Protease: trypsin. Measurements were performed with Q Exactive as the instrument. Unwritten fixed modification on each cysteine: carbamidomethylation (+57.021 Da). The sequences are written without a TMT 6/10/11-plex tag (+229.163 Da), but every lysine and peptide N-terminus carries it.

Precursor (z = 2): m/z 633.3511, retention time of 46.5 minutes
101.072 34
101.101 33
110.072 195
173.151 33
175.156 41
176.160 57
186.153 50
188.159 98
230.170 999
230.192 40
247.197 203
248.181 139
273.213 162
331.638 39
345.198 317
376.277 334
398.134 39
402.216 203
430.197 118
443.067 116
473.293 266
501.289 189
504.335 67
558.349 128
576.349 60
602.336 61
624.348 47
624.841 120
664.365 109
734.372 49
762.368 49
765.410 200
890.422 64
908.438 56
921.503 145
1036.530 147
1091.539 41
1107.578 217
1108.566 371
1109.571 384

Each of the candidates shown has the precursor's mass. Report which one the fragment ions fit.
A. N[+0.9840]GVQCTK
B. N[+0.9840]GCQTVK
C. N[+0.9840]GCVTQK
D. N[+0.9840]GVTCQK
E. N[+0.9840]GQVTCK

Best fit: D

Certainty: 99%
Fragment ions: 101.072 is immonium Q; 230.170 is whole tag; 345.198 is b1; 376.277 is y1; 402.216 is b2; 473.293 is a3; 501.289 is b3; 504.335 is y2; 602.336 is b4; 624.348 is precursor-H2O++; 624.841 is precursor-NH3++; 664.365 is y3; 734.372 is a5; 762.368 is b5; 765.410 is y4; 890.422 is b6; 921.503 is y6